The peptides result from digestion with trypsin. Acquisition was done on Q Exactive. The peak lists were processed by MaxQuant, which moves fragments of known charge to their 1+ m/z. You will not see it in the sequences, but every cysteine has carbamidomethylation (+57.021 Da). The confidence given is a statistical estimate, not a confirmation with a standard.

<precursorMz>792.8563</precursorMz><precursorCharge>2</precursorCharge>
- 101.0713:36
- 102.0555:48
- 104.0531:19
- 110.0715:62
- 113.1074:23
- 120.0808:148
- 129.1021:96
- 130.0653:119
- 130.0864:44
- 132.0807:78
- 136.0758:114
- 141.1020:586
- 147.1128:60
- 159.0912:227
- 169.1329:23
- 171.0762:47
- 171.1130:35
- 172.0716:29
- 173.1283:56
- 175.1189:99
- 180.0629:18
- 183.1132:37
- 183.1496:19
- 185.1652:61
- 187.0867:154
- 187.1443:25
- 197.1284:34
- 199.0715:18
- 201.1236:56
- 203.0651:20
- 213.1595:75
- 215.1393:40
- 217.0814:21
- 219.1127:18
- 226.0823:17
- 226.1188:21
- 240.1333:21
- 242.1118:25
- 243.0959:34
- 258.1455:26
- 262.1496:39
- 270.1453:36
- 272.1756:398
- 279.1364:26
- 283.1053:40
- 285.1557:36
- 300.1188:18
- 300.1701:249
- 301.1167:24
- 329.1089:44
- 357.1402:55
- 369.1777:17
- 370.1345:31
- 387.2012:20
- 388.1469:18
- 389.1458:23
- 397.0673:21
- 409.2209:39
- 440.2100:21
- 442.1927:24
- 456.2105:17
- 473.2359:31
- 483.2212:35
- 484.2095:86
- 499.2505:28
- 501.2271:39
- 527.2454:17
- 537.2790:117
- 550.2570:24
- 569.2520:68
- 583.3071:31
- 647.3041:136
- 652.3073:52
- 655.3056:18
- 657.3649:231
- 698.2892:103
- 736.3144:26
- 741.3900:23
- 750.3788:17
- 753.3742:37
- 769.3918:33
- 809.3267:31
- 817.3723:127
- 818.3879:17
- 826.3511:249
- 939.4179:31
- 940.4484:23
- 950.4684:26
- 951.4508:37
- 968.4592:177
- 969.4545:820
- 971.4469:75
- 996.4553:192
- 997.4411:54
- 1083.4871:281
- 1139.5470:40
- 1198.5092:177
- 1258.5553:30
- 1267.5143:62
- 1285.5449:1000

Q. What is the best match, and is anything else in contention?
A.
#1 LWSDSGIQECFSR, probability 0.99

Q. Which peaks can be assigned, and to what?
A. 1285.54 y11 | 272.18 a2 | 1083.49 y9 | 826.35 y6 | 300.17 b2 | 159.09 imm. W | 996.46 y8 | 1198.51 y10 | 120.08 imm. F | 698.29 y5 | 175.12 y1 | 569.25 y4 | 102.06 imm. E | 409.22 y3 | 262.15 y2 | 101.07 imm. Q | 171.11 int(GI) | 809.33 y6-NH3 | 736.31 y12++ | 258.15 int(SGI) | 389.15 int(WSD) | 240.13 int(SGI-H2O) | 203.07 int(SD) | 387.20 b3

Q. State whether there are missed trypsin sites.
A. No missed cleavages.

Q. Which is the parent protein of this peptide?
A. Guanine nucleotide-binding protein G(o) subunit alpha (gnao1a, F8W442), residues 131 to 143.

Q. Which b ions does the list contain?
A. b2 and b3.

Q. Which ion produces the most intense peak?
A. At m/z 1285.5449 the ion is y11, which denotes the last 11 residues (SDSGIQECFSR), charge 1+.